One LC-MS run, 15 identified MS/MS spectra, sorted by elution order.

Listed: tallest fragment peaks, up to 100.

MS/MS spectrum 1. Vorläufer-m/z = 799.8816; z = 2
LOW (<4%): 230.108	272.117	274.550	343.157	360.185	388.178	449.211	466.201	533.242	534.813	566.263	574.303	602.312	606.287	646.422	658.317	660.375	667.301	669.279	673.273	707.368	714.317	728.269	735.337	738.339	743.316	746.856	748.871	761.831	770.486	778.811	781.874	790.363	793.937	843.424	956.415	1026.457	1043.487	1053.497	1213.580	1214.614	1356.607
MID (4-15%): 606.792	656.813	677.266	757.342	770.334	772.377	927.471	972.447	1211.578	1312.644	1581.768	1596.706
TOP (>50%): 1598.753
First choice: GGATTPAAEAEAEAQPK 90%
Chemical formula: C66H107N19O27
Theoretical neutral mass: 1597.7584 Da
Mass error: -6.1 ppm
Matched intensity: 54%
Fragment assignments: prec = 1598.75, y12 = 1211.58, y13++ = 656.81, y9 = 972.45, y7 = 772.38, y13 = 1312.64, y10 = 1043.49, b5 = 388.18, y12++ = 606.29, b11 = 956.42, y8 = 843.42, a5 = 360.19, y10-NH3 = 1026.46, b9-H2O = 738.34

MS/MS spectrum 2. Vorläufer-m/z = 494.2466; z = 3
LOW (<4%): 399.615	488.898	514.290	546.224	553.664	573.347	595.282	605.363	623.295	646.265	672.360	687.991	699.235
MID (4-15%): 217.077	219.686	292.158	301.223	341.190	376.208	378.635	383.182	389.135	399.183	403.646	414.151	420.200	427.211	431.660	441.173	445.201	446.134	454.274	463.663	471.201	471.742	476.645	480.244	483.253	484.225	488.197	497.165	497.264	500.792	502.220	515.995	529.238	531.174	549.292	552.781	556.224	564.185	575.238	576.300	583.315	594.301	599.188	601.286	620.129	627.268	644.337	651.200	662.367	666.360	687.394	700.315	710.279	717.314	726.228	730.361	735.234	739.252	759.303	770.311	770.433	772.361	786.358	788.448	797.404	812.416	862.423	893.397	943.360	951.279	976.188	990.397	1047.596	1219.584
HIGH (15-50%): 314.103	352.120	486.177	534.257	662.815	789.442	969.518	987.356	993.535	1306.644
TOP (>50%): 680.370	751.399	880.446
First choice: GVDSEIEAPEHGLK 99%
Chemical formula: C63H101N17O24
Theoretical neutral mass: 1479.7205 Da
Mass error: -1.7 ppm
Matched intensity: 38%
Fragment assignments: y8 = 880.45, y6 = 680.37, y7 = 751.40, y9 = 993.54, y12-H2O = 1306.64, y12++ = 662.82, y5 = 583.32, y7++ = 376.21, y10-H2O++ = 552.78, y8-H2O = 862.42, y9++ = 497.26, b5 = 488.20, b6 = 601.29, y4 = 454.27, y5++ = 292.16, y6-H2O = 662.37

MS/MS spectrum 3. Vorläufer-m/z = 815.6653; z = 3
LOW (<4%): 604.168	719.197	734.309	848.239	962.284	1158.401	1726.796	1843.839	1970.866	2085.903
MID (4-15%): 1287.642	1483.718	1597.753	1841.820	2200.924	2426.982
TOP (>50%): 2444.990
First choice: DEDDEDENPVPEEEINKDEGK 90%
Chemical formula: C98H149N25O48
Theoretical neutral mass: 2443.9987 Da
Mass error: -10.1 ppm
Matched intensity: 89%
Fragment assignments: prec = 2444.99, y19 = 2200.92, y13 = 1483.72, y14 = 1597.75, y16 = 1841.82, y17 = 1970.87, y15 = 1726.80, y18 = 2085.90, b5 = 604.17, b7 = 848.24, b10 = 1158.40, b8 = 962.28, b6 = 719.20, y19+++ = 734.31

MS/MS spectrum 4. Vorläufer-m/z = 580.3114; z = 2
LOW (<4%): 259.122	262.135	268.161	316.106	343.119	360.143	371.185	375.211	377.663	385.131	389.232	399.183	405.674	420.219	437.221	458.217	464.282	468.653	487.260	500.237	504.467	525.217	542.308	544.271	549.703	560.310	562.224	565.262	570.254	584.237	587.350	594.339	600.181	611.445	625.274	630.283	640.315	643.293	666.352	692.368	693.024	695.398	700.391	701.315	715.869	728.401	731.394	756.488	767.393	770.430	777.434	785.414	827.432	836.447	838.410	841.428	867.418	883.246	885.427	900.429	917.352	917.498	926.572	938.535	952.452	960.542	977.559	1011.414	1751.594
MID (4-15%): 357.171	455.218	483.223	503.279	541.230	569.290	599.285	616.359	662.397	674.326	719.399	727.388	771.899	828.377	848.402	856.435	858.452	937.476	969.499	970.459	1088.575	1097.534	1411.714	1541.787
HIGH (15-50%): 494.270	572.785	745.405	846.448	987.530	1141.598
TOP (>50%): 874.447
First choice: ATIEELQLDK 99%
Chemical formula: C50H86N12O19
Theoretical neutral mass: 1158.6132 Da
Mass error: -4.3 ppm
Matched intensity: 43%
Fragment assignments: y7 = 874.45, y8 = 987.53, y6 = 745.41, y8++ = 494.27, y4 = 503.28, y7-H2O = 856.44, y6-H2O = 727.39, y9 = 1088.58, y5 = 616.36, b3-H2O = 268.16, y2 = 262.14, b7-H2O = 767.39

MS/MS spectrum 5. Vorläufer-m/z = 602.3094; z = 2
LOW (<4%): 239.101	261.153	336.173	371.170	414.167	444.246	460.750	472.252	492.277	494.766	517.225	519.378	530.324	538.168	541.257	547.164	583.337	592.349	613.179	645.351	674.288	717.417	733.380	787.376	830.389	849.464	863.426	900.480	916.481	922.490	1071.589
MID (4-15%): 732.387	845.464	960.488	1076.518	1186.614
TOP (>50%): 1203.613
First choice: KDDLSDILER 90%
Chemical formula: C50H86N14O20
Theoretical neutral mass: 1202.6143 Da
Mass error: -8.3 ppm
Matched intensity: 66%
Fragment assignments: prec = 1203.61, y6 = 732.39, y7 = 845.46, y8 = 960.49, b6 = 674.29, b7 = 787.38, y5 = 645.35, y4 = 530.32, b5-H2O = 541.26

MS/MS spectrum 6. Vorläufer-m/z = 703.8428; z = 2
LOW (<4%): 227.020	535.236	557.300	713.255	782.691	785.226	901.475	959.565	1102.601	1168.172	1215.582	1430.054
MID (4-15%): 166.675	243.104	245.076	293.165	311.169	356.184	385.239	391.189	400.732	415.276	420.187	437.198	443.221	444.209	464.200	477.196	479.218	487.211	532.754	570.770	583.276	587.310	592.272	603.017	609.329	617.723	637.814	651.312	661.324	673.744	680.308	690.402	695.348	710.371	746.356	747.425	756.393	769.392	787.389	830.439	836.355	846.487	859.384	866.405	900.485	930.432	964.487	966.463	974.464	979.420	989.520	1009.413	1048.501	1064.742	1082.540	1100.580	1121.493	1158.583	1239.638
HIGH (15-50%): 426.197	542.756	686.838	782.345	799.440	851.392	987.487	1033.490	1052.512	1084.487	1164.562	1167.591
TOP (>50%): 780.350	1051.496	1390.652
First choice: NQISLAEM(+15.99)ITDR 99%
Chemical formula: C57H99N17O22S
Theoretical neutral mass: 1405.6871 Da
Mass error: -11.4 ppm
Matched intensity: 38%
Fragment assignments: y9 = 1051.50, y6 = 780.35, y7++ = 426.20, y7 = 851.39, y9-H2O = 1033.49, y10 = 1164.56, b4 = 443.22, y8 = 964.49, prec-NH3++ = 695.35, b3 = 356.18, b6-H2O = 609.33, y7-CH4SO = 787.39, y3 = 391.19, y10-CH4SO = 1100.58, b2 = 243.10, y11-H2O++ = 637.81, b7 = 756.39, int M(+15.99)ITD = 477.20, y5 = 651.31, y5-CH4SO = 587.31, int ISLA = 385.24

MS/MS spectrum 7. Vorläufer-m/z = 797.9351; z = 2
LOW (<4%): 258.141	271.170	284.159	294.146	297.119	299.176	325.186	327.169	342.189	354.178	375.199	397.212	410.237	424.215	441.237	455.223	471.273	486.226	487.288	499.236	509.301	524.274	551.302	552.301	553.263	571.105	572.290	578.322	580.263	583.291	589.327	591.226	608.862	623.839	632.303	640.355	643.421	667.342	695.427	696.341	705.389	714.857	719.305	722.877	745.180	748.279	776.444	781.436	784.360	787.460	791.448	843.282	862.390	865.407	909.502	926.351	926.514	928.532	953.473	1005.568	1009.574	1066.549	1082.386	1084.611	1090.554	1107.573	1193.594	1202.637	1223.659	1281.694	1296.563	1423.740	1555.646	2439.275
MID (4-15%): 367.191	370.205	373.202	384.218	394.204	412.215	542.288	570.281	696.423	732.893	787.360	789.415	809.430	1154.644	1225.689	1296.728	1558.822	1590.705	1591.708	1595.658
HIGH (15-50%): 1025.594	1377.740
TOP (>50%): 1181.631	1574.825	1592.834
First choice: ANLAAEPQSAPLTLAK 90%
Chemical formula: C70H119N19O23
Theoretical neutral mass: 1593.8726 Da
Mass error: -10.6 ppm
Matched intensity: 25%
Fragment assignments: b14 = 1377.74, y10 = 1025.59, prec-NH3++ = 789.42, b4 = 370.21, y12 = 1225.69, y7-NH3 = 696.42, y13 = 1296.73, y11 = 1154.64, b6 = 570.28, b10 = 953.47, b3 = 299.18, b6-NH3 = 553.26, b5 = 441.24, b5-NH3 = 424.22, y13-NH3++ = 640.36, b9-NH3 = 865.41, y9 = 928.53, b7 = 667.34

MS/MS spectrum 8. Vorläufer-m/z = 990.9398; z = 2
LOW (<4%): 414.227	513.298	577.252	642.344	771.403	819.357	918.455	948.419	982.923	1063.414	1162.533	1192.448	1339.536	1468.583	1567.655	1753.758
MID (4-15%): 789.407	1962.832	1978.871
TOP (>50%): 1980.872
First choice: AGTALVEFEDENQTEDGR 90%
Chemical formula: C81H125N23O35
Theoretical neutral mass: 1979.8708 Da
Mass error: -2.9 ppm
Matched intensity: 86%
Fragment assignments: prec = 1980.87, b8 = 789.41, y13 = 1567.66, b7 = 642.34, y11 = 1339.54, y12 = 1468.58, y10 = 1192.45, y9 = 1063.41, b9 = 918.46, y7 = 819.36, b6 = 513.30, y5 = 577.25, b11 = 1162.53, b8-H2O = 771.40, b5 = 414.23, y8 = 948.42

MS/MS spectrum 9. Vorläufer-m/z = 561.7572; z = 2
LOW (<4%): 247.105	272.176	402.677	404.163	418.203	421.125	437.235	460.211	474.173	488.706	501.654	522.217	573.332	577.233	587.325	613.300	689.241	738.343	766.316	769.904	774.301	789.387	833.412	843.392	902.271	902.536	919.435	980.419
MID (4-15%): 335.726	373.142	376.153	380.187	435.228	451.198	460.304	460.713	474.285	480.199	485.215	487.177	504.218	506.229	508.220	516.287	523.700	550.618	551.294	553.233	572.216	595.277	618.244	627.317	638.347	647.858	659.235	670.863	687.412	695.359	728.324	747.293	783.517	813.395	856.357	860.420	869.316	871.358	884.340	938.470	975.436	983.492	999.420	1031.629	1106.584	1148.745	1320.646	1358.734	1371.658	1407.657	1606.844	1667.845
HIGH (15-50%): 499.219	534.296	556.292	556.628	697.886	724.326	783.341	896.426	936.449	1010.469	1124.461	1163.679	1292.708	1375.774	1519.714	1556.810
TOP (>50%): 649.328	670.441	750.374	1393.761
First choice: DAWTDVYPR 99%
Chemical formula: C51H71N13O16
Theoretical neutral mass: 1121.5142 Da
Mass error: -12.8 ppm
Matched intensity: 21%
Fragment assignments: y6 = 750.37, y5 = 649.33, y4 = 534.30, y7 = 936.45, b3 = 373.14, y4-H2O = 516.29, y3 = 435.23, y7-NH3++ = 460.21, y2 = 272.18, y3-NH3 = 418.20, y7-NH3 = 919.44
Likely also present: QYTENEHLPLISIK [z=3] - b4 = 522.22, y6 = 670.44, y11 = 1292.71, y12 = 1393.76

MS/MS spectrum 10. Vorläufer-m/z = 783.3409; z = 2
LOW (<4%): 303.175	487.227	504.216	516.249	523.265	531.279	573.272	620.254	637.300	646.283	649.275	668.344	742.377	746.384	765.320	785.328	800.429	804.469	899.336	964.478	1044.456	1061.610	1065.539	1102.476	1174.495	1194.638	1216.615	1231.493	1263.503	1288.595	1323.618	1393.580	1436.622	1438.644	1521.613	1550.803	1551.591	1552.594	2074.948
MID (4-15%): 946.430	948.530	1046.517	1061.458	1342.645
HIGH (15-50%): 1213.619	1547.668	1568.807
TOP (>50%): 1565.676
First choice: EFDLDYDHLDQR 90%
Chemical formula: C68H96N18O25
Theoretical neutral mass: 1564.6794 Da
Mass error: -7.8 ppm
Matched intensity: 48%
Fragment assignments: prec = 1565.68, y7 = 946.43, y8 = 1061.46, y5 = 668.34, y11 = 1436.62, b5 = 620.25, y2 = 303.18, y4 = 531.28, b10 = 1263.50

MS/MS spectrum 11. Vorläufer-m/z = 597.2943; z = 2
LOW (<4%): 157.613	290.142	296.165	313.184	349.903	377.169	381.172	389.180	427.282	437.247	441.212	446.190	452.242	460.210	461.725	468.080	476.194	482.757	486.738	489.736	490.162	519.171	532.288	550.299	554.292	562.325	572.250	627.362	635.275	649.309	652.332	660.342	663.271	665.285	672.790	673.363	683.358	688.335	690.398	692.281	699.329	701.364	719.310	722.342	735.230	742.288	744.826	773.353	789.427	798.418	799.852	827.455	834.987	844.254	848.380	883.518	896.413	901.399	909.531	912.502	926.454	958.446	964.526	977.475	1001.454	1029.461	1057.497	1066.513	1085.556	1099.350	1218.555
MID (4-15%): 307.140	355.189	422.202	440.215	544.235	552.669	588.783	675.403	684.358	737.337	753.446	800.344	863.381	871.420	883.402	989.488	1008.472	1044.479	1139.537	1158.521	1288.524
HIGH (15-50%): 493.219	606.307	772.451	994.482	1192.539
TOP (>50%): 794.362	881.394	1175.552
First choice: QALSGMLWC(+57.02)K 99%
Chemical formula: C52H84N14O14S2
Theoretical neutral mass: 1192.5733 Da
Mass error: +0.6 ppm
Matched intensity: 42%
Fragment assignments: y7 = 881.39, y6 = 794.36, y8 = 994.48, y3 = 493.22, y4 = 606.31, y5 = 737.34, b5-NH3 = 440.22, prec-NH3++ = 588.78, y2 = 307.14, y7-H2O = 863.38, b3-NH3 = 296.17, b7-H2O = 683.36, y6-NH3++ = 389.18, y3-NH3 = 476.19, b7 = 701.36, b3 = 313.18, y7++ = 441.21, b9-H2O = 1029.46, a7 = 673.36, y8-NH3 = 977.48

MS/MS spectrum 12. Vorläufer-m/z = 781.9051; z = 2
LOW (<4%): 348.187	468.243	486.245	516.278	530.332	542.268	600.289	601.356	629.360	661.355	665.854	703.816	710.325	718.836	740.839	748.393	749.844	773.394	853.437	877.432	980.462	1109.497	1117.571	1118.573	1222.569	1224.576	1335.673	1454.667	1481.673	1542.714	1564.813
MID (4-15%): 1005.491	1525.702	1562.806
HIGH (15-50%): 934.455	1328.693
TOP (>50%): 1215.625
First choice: SFLPLAGESNALSTR 99%
Chemical formula: C68H111N19O23
Theoretical neutral mass: 1561.8100 Da
Mass error: -9.2 ppm
Matched intensity: 81%
Fragment assignments: y12 = 1215.63, y9 = 934.46, y13 = 1328.69, y10 = 1005.49, prec = 1562.81, y8 = 877.43, y11 = 1118.57, b6 = 629.36, y7 = 748.39, b3 = 348.19, y6 = 661.36, int PLAGE = 468.24, prec-NH3++ = 773.39

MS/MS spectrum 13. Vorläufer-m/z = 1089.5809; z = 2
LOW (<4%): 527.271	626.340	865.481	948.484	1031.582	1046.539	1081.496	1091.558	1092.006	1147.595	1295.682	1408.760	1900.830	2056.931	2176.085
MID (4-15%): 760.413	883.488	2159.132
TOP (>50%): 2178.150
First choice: ALVVDQGSLYTGTITGSAPLSK 90%
Chemical formula: C96H160N24O33
Theoretical neutral mass: 2177.1580 Da
Mass error: -4.9 ppm
Matched intensity: 86%
Fragment assignments: prec = 2178.15, y8 = 760.41, b9 = 883.49, y11 = 1031.58, y13 = 1295.68, b10 = 1046.54, b9-H2O = 865.48, b6 = 626.34, b11 = 1147.60, y14 = 1408.76

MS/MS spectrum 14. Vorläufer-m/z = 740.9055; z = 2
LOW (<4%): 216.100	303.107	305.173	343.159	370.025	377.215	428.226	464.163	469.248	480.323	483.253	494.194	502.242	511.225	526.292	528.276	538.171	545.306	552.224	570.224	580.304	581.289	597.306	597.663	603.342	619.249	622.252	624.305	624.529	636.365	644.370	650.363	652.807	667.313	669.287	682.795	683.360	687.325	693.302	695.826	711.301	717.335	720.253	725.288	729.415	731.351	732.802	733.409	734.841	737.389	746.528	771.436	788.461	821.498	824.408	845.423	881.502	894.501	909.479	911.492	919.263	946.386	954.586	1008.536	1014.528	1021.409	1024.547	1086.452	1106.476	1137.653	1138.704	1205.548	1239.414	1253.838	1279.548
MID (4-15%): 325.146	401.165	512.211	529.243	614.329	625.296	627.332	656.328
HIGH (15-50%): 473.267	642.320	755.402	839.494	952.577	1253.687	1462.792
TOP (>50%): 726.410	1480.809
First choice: QVDWLLPGVPATGK 99%
Chemical formula: C69H109N17O19
Theoretical neutral mass: 1479.8086 Da
Mass error: -8.2 ppm
Matched intensity: 65%
Fragment assignments: y8 = 726.41, prec = 1480.81, y9 = 839.49, b5 = 642.32, y12 = 1253.69, y5 = 473.27, b6 = 755.40, y10 = 952.58, b4-NH3 = 512.21, b5-NH3 = 625.30, b4 = 529.24, a5 = 614.33, b3-H2O = 325.15, b9 = 1008.54, int DWLL = 528.28, b6-H2O = 737.39, b5-H2O = 624.31, b3 = 343.16, b4-H2O = 511.23, b8 = 909.48

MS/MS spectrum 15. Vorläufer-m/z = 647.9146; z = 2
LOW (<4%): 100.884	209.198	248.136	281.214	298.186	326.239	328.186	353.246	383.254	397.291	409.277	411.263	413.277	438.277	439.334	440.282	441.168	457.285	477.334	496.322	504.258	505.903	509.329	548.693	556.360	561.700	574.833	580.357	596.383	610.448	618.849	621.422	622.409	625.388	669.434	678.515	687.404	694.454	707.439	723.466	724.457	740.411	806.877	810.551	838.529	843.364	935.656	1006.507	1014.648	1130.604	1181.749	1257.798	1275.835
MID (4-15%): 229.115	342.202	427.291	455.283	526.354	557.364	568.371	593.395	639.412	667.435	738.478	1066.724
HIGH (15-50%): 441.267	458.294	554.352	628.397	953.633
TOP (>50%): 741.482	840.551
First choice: IDLLVLAVPLTK 99%
Chemical formula: C62H111N13O16
Theoretical neutral mass: 1293.8272 Da
Mass error: -9.7 ppm
Matched intensity: 83%
Fragment assignments: y7 = 741.48, y8 = 840.55, y6 = 628.40, y4 = 458.29, y9 = 953.63, y4-NH3 = 441.27, b5 = 554.35, b3 = 342.20, b7 = 738.48, b4 = 455.28, y5 = 557.36, a4 = 427.29, y10 = 1066.72, prec-NH3++ = 639.41, b6 = 667.44, b2 = 229.12, a5 = 526.35, y4-H2O = 440.28, y11 = 1181.75, y7-NH3 = 724.46, y7-H2O = 723.47

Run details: Sample source (organism): Periconia digitata. Mycelium ground in liquid nitrogen, sequential Tris/NaCl/urea/guanidine extraction, reduction, alkylation, trypsin digestion, C18 cleanup; nanoUHPLC timsTOF Pro PASEF DDA, Aurora C18 column, 57 min gradient. Sample conditions: strain: Y3 (CNCM I-4278); material: mycelium. Cleavage enzyme: trypsin. The instrument in this experiment was timsTOF Pro.